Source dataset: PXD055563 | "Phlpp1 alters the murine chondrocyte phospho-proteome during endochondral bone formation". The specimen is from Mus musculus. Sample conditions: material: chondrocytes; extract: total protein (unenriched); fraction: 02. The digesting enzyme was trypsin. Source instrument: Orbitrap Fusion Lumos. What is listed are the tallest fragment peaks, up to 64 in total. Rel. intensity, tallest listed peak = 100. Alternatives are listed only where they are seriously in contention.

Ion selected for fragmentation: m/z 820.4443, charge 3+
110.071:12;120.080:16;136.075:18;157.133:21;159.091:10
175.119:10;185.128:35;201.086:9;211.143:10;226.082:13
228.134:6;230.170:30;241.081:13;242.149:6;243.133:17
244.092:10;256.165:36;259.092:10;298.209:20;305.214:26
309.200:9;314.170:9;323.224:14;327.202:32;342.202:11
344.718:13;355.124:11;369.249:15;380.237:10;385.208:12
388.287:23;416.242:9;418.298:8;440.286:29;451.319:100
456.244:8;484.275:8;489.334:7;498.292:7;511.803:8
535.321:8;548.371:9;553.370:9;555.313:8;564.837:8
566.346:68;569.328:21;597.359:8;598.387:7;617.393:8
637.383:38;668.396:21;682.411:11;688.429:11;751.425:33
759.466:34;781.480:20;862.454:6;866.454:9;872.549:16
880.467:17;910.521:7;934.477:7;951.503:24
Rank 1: IAIAALEVLEEENLAENADK(tmtpro)
Confidence: high, 99%
Mods: a TMTpro tag on K20; Theoretical neutral mass: 2458.3127 Da; Mass error: -0.7 ppm; From protein: Ornithine aminotransferase, mitochondrial (Oat, P29758); Residues: 332-351; Organism: Mus musculus; Measured neutral mass: 2458.311 Da; Residues the ladder does not order: I1-A2, L9-L14
Peak labels:
451.319 y1
566.346 y2
637.383 y3
751.425 y4
880.467 y5
951.503 y6
185.128 b2
298.209 b3
369.249 b4
440.286 b5
553.370 b6
682.411 b7
781.480 b8
862.454 y5-H2O
934.477 y6-NH3
157.133 a2
201.086 internal AE
226.082 internal EN-H2O
228.134 internal NL
241.081 internal EE-H2O
243.133 internal LE
244.092 internal EN
256.165 internal AIA
259.092 internal EE
314.170 internal ALE
327.202 internal AIAA
342.202 internal LEV
385.208 internal AALE
305.214 whole tag